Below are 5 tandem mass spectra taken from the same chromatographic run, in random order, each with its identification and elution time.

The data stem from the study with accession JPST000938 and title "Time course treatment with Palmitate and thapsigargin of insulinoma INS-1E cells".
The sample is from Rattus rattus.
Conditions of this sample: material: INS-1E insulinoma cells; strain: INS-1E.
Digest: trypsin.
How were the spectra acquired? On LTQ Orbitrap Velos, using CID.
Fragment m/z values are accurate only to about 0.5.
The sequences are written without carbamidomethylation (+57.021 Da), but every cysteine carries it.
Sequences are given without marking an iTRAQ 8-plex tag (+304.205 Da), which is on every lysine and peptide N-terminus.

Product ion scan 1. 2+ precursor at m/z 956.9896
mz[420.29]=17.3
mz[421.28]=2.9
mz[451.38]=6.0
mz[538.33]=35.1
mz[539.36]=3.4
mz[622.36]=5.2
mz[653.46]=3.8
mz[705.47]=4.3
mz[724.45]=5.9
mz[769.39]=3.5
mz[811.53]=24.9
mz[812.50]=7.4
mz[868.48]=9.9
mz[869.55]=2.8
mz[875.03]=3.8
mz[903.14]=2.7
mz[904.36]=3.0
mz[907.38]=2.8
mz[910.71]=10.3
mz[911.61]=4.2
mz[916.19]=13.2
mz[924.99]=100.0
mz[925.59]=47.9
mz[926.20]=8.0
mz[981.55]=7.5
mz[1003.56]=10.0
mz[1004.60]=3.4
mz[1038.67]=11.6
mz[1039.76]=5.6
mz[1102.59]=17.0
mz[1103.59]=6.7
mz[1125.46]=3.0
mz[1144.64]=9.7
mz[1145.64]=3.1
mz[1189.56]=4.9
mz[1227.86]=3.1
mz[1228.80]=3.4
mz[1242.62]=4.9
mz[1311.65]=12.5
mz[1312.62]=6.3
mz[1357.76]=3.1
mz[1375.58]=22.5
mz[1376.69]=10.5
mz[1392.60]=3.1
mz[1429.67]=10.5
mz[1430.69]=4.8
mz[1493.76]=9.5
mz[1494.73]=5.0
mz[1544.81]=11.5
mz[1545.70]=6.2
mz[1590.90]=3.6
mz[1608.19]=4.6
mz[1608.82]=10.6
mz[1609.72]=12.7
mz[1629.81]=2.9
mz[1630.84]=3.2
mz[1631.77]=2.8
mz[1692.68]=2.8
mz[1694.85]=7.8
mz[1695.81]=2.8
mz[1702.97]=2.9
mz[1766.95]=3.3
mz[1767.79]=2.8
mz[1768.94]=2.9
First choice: DTTM(+15.99)YAVSADSK [confident, 99%]
Marked peaks:
mz[420.29]=17.3 b1+
mz[421.28]=2.9 b1+ M+1
mz[451.38]=6.0 y1+
mz[538.33]=35.1 y2+
mz[539.36]=3.4 y2+ M+1
mz[622.36]=5.2 b3+
mz[653.46]=3.8 y3+
mz[705.47]=4.3 none
mz[724.45]=5.9 y4+
mz[769.39]=3.5 b4+
mz[811.53]=24.9 y5+
mz[812.50]=7.4 y5+ M+1
mz[868.48]=9.9 none
mz[869.55]=2.8 none
mz[875.03]=3.8 none
mz[903.14]=2.7 none
mz[904.36]=3.0 none
mz[907.38]=2.8 none
mz[910.71]=10.3 y6+
mz[911.61]=4.2 y6+ M+1
mz[916.19]=13.2 none
mz[924.99]=100.0 none
mz[925.59]=47.9 none
mz[926.20]=8.0 none
mz[981.55]=7.5 y7+
mz[1003.56]=10.0 b6+
mz[1004.60]=3.4 b6+ M+1
mz[1038.67]=11.6 none
mz[1039.76]=5.6 none
mz[1102.59]=17.0 b7+
mz[1103.59]=6.7 b7+ M+1
mz[1125.46]=3.0 none
mz[1144.64]=9.7 y8+
mz[1145.64]=3.1 y8+ M+1
mz[1189.56]=4.9 b8+
mz[1227.86]=3.1 none
mz[1228.80]=3.4 none
mz[1242.62]=4.9 b9-H2O+
mz[1311.65]=12.5 none
mz[1312.62]=6.3 none
mz[1357.76]=3.1 b10-H2O+
mz[1375.58]=22.5 b10+
mz[1376.69]=10.5 b10+ M+1
mz[1392.60]=3.1 y10+
mz[1429.67]=10.5 none
mz[1430.69]=4.8 none
mz[1493.76]=9.5 y11+
mz[1494.73]=5.0 y11+ M+1
mz[1544.81]=11.5 none
mz[1545.70]=6.2 none
mz[1590.90]=3.6 none
mz[1608.19]=4.6 none
mz[1608.82]=10.6 none
mz[1609.72]=12.7 none
mz[1629.81]=2.9 none
mz[1630.84]=3.2 none
mz[1631.77]=2.8 none
mz[1692.68]=2.8 none
mz[1694.85]=7.8 none
mz[1695.81]=2.8 none
mz[1702.97]=2.9 none
mz[1766.95]=3.3 none
mz[1767.79]=2.8 none
mz[1768.94]=2.9 none
tR = 35.0 min

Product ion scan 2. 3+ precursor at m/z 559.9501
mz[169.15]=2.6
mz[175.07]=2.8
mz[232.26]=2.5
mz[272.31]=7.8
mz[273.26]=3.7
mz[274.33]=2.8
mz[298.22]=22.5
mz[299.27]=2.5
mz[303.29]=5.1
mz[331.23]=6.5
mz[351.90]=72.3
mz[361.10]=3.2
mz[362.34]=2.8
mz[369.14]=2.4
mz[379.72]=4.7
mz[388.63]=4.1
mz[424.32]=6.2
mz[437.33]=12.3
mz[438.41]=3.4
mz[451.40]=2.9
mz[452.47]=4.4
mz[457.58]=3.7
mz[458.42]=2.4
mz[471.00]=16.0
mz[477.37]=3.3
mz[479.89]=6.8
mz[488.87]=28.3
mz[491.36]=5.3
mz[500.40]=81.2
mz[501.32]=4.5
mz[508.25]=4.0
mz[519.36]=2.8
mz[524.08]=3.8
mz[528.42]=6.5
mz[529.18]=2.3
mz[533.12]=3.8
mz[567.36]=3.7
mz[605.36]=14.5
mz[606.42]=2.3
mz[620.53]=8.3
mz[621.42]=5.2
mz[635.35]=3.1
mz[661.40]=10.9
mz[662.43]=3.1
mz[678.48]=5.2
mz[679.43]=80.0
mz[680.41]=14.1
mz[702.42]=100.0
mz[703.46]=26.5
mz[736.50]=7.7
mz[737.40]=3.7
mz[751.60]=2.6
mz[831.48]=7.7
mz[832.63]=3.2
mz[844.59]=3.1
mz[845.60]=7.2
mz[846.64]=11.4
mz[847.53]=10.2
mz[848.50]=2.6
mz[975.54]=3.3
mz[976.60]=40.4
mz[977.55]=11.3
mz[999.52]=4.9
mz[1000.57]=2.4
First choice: GDTTPAEPPFEGR [confident, 99%]
Marked peaks:
mz[169.15]=2.6 none
mz[175.07]=2.8 none
mz[232.26]=2.5 y2+
mz[272.31]=7.8 none
mz[273.26]=3.7 none
mz[274.33]=2.8 none
mz[298.22]=22.5 none
mz[299.27]=2.5 none
mz[303.29]=5.1 none
mz[331.23]=6.5 none
mz[351.90]=72.3 y6++
mz[361.10]=3.2 none
mz[362.34]=2.8 none
mz[369.14]=2.4 none
mz[379.72]=4.7 none
mz[388.63]=4.1 none
mz[424.32]=6.2 b6++
mz[437.33]=12.3 none
mz[438.41]=3.4 none
mz[451.40]=2.9 none
mz[452.47]=4.4 none
mz[457.58]=3.7 none
mz[458.42]=2.4 none
mz[471.00]=16.0 none
mz[477.37]=3.3 b2+
mz[479.89]=6.8 none
mz[488.87]=28.3 b7++
mz[491.36]=5.3 none
mz[500.40]=81.2 y9++
mz[501.32]=4.5 none
mz[508.25]=4.0 y4+
mz[519.36]=2.8 none
mz[524.08]=3.8 none
mz[528.42]=6.5 none
mz[529.18]=2.3 none
mz[533.12]=3.8 none
mz[567.36]=3.7 none
mz[605.36]=14.5 y5+
mz[606.42]=2.3 y5+ M+1
mz[620.53]=8.3 none
mz[621.42]=5.2 none
mz[635.35]=3.1 none
mz[661.40]=10.9 b4-H2O+
mz[662.43]=3.1 b4-H2O+ M+1
mz[678.48]=5.2 none
mz[679.43]=80.0 b4+
mz[680.41]=14.1 b4+ M+1
mz[702.42]=100.0 y6+
mz[703.46]=26.5 y6+ M+1
mz[736.50]=7.7 none
mz[737.40]=3.7 none
mz[751.60]=2.6 none
mz[831.48]=7.7 y7+
mz[832.63]=3.2 y7+ M+1
mz[844.59]=3.1 none
mz[845.60]=7.2 none
mz[846.64]=11.4 none
mz[847.53]=10.2 none
mz[848.50]=2.6 none
mz[975.54]=3.3 none
mz[976.60]=40.4 b7+
mz[977.55]=11.3 b7+ M+1
mz[999.52]=4.9 y9+
mz[1000.57]=2.4 y9+ M+1
tR = 42.3 min

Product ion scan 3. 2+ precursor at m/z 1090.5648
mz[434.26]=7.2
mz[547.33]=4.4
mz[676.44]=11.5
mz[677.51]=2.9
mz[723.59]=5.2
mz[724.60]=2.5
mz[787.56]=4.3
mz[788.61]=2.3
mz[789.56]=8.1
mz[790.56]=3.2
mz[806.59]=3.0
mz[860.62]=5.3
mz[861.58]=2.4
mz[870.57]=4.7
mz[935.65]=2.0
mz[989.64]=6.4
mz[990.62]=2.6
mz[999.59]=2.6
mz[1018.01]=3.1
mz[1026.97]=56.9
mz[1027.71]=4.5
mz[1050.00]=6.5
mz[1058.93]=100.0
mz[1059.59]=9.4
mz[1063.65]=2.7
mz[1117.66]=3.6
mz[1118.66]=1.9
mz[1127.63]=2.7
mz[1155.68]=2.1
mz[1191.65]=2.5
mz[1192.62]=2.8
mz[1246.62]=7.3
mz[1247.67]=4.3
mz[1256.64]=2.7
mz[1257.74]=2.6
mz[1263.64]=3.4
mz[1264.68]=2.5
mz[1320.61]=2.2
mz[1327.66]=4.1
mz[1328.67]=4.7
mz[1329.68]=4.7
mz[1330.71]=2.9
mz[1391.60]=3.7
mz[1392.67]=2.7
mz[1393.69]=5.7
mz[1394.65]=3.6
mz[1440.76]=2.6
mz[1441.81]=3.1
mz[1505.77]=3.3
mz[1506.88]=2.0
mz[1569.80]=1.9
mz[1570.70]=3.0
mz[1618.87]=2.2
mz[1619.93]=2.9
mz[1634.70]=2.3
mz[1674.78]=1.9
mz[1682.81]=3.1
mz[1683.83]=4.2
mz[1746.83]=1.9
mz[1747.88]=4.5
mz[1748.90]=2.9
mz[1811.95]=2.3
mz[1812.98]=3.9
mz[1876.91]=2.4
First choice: EIEIAEQEM(+15.99)PALM(+15.99)ALR [confident, 99%]
Marked peaks:
mz[434.26]=7.2 b1+
mz[547.33]=4.4 b2+
mz[676.44]=11.5 b3+
mz[677.51]=2.9 b3+ M+1
mz[723.59]=5.2 none
mz[724.60]=2.5 none
mz[787.56]=4.3 y7+
mz[788.61]=2.3 y7+ M+1
mz[789.56]=8.1 b4+
mz[790.56]=3.2 b4+ M+1
mz[806.59]=3.0 none
mz[860.62]=5.3 b5+
mz[861.58]=2.4 b5+ M+1
mz[870.57]=4.7 none
mz[935.65]=2.0 none
mz[989.64]=6.4 b6+
mz[990.62]=2.6 b6+ M+1
mz[999.59]=2.6 none
mz[1018.01]=3.1 none
mz[1026.97]=56.9 none
mz[1027.71]=4.5 none
mz[1050.00]=6.5 none
mz[1058.93]=100.0 none
mz[1059.59]=9.4 none
mz[1063.65]=2.7 y9+
mz[1117.66]=3.6 b7+
mz[1118.66]=1.9 b7+ M+1
mz[1127.63]=2.7 none
mz[1155.68]=2.1 none
mz[1191.65]=2.5 y10+
mz[1192.62]=2.8 none
mz[1246.62]=7.3 b8+
mz[1247.67]=4.3 b8+ M+1
mz[1256.64]=2.7 none
mz[1257.74]=2.6 none
mz[1263.64]=3.4 none
mz[1264.68]=2.5 none
mz[1320.61]=2.2 y11+
mz[1327.66]=4.1 none
mz[1328.67]=4.7 none
mz[1329.68]=4.7 none
mz[1330.71]=2.9 none
mz[1391.60]=3.7 none
mz[1392.67]=2.7 none
mz[1393.69]=5.7 b9+
mz[1394.65]=3.6 b9+ M+1
mz[1440.76]=2.6 none
mz[1441.81]=3.1 none
mz[1505.77]=3.3 none
mz[1506.88]=2.0 none
mz[1569.80]=1.9 none
mz[1570.70]=3.0 none
mz[1618.87]=2.2 none
mz[1619.93]=2.9 none
mz[1634.70]=2.3 none
mz[1674.78]=1.9 none
mz[1682.81]=3.1 none
mz[1683.83]=4.2 none
mz[1746.83]=1.9 none
mz[1747.88]=4.5 none
mz[1748.90]=2.9 none
mz[1811.95]=2.3 none
mz[1812.98]=3.9 none
mz[1876.91]=2.4 none
tR = 68.7 min

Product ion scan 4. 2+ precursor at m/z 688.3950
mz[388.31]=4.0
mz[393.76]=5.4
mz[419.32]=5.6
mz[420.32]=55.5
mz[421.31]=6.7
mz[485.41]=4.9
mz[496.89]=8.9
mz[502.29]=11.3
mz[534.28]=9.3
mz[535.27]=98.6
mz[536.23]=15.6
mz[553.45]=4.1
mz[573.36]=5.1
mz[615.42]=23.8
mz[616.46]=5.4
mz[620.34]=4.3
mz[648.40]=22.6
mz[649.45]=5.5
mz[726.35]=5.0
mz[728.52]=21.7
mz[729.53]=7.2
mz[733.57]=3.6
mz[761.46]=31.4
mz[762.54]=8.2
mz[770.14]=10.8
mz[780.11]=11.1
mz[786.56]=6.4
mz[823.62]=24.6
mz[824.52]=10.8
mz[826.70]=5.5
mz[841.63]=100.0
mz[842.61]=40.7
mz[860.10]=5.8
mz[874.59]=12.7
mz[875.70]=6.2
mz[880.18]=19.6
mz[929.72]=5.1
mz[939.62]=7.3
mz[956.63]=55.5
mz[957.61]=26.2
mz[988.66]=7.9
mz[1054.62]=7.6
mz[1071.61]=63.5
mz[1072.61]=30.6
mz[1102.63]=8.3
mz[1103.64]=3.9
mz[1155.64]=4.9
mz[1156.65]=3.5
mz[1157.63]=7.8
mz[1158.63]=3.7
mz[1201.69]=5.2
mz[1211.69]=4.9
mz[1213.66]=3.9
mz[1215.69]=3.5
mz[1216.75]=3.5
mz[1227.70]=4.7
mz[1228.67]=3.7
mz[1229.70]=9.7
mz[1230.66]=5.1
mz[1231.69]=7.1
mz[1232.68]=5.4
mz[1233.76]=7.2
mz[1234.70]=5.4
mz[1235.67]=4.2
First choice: DDLLLNNVR [confident, 99%]
Marked peaks:
mz[388.31]=4.0 y3+
mz[393.76]=5.4 none
mz[419.32]=5.6 none
mz[420.32]=55.5 b1+
mz[421.31]=6.7 none
mz[485.41]=4.9 none
mz[496.89]=8.9 none
mz[502.29]=11.3 y4+
mz[534.28]=9.3 none
mz[535.27]=98.6 b2+
mz[536.23]=15.6 b2+ M+1
mz[553.45]=4.1 none
mz[573.36]=5.1 none
mz[615.42]=23.8 y5+
mz[616.46]=5.4 y5+ M+1
mz[620.34]=4.3 a3+
mz[648.40]=22.6 b3+
mz[649.45]=5.5 b3+ M+1
mz[726.35]=5.0 none
mz[728.52]=21.7 y6+
mz[729.53]=7.2 y6+ M+1
mz[733.57]=3.6 none
mz[761.46]=31.4 b4+
mz[762.54]=8.2 b4+ M+1
mz[770.14]=10.8 none
mz[780.11]=11.1 none
mz[786.56]=6.4 none
mz[823.62]=24.6 y7-H2O+
mz[824.52]=10.8 none
mz[826.70]=5.5 none
mz[841.63]=100.0 y7+
mz[842.61]=40.7 y7+ M+1
mz[860.10]=5.8 none
mz[874.59]=12.7 b5+
mz[875.70]=6.2 b5+ M+1
mz[880.18]=19.6 none
mz[929.72]=5.1 none
mz[939.62]=7.3 y8-NH3+
mz[956.63]=55.5 y8+
mz[957.61]=26.2 y8+ M+1
mz[988.66]=7.9 b6+
mz[1054.62]=7.6 none
mz[1071.61]=63.5 none
mz[1072.61]=30.6 none
mz[1102.63]=8.3 b7+
mz[1103.64]=3.9 b7+ M+1
mz[1155.64]=4.9 none
mz[1156.65]=3.5 none
mz[1157.63]=7.8 none
mz[1158.63]=3.7 none
mz[1201.69]=5.2 b8+
mz[1211.69]=4.9 none
mz[1213.66]=3.9 none
mz[1215.69]=3.5 none
mz[1216.75]=3.5 none
mz[1227.70]=4.7 none
mz[1228.67]=3.7 none
mz[1229.70]=9.7 none
mz[1230.66]=5.1 none
mz[1231.69]=7.1 none
mz[1232.68]=5.4 none
mz[1233.76]=7.2 none
mz[1234.70]=5.4 none
mz[1235.67]=4.2 none
tR = 60.0 min

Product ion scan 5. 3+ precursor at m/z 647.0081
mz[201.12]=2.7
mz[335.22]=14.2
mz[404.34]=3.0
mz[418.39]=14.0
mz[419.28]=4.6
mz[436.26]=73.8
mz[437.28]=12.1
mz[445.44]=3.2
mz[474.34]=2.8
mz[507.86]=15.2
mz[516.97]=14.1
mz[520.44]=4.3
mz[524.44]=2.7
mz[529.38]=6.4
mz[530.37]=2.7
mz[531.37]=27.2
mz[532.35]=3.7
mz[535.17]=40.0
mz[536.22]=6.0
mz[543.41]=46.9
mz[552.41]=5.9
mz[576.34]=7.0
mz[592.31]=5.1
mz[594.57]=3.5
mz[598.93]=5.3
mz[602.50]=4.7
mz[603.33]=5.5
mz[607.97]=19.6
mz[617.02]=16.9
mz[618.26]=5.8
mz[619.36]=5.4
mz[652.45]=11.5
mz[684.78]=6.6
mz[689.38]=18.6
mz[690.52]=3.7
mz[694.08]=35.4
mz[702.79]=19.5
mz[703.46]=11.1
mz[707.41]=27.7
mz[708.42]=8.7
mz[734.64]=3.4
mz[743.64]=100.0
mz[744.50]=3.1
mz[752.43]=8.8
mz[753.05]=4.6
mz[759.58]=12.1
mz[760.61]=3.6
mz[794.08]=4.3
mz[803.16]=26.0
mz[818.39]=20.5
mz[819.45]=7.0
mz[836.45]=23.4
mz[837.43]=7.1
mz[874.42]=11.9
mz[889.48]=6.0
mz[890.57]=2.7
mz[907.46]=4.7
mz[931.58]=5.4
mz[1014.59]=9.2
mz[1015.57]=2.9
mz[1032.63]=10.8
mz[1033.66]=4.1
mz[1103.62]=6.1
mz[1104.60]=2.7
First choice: LLVEDGTAEATVTCR [confident, 99%]
Marked peaks:
mz[201.12]=2.7 none
mz[335.22]=14.2 y2+
mz[404.34]=3.0 none
mz[418.39]=14.0 b1+
mz[419.28]=4.6 b1+ M+1
mz[436.26]=73.8 y3+
mz[437.28]=12.1 y3+ M+1
mz[445.44]=3.2 none
mz[474.34]=2.8 none
mz[507.86]=15.2 b7-H2O++
mz[516.97]=14.1 b7++
mz[520.44]=4.3 none
mz[524.44]=2.7 none
mz[529.38]=6.4 none
mz[530.37]=2.7 none
mz[531.37]=27.2 b2+
mz[532.35]=3.7 b2+ M+1
mz[535.17]=40.0 y4+
mz[536.22]=6.0 y4+ M+1
mz[543.41]=46.9 b8-H2O++
mz[552.41]=5.9 b8++
mz[576.34]=7.0 none
mz[592.31]=5.1 none
mz[594.57]=3.5 none
mz[598.93]=5.3 none
mz[602.50]=4.7 a3+
mz[603.33]=5.5 none
mz[607.97]=19.6 b9-H2O++
mz[617.02]=16.9 b9++
mz[618.26]=5.8 none
mz[619.36]=5.4 none
mz[652.45]=11.5 b10++
mz[684.78]=6.6 none
mz[689.38]=18.6 y6-H2O+
mz[690.52]=3.7 y6-H2O+ M+1
mz[694.08]=35.4 b11-H2O++
mz[702.79]=19.5 b11++
mz[703.46]=11.1 none
mz[707.41]=27.7 y6+
mz[708.42]=8.7 y6+ M+1
mz[734.64]=3.4 none
mz[743.64]=100.0 b12-H2O++
mz[744.50]=3.1 none
mz[752.43]=8.8 b12++ or y14-H2O++
mz[753.05]=4.6 none
mz[759.58]=12.1 b4+
mz[760.61]=3.6 b4+ M+1
mz[794.08]=4.3 b13-H2O++
mz[803.16]=26.0 b13++
mz[818.39]=20.5 y7-H2O+
mz[819.45]=7.0 none
mz[836.45]=23.4 y7+
mz[837.43]=7.1 y7+ M+1
mz[874.42]=11.9 none
mz[889.48]=6.0 y8-H2O+
mz[890.57]=2.7 y8-H2O+ M+1
mz[907.46]=4.7 y8+
mz[931.58]=5.4 b6+
mz[1014.59]=9.2 b7-H2O+
mz[1015.57]=2.9 b7-H2O+ M+1
mz[1032.63]=10.8 b7+
mz[1033.66]=4.1 b7+ M+1
mz[1103.62]=6.1 b8+
mz[1104.60]=2.7 b8+ M+1
tR = 60.8 min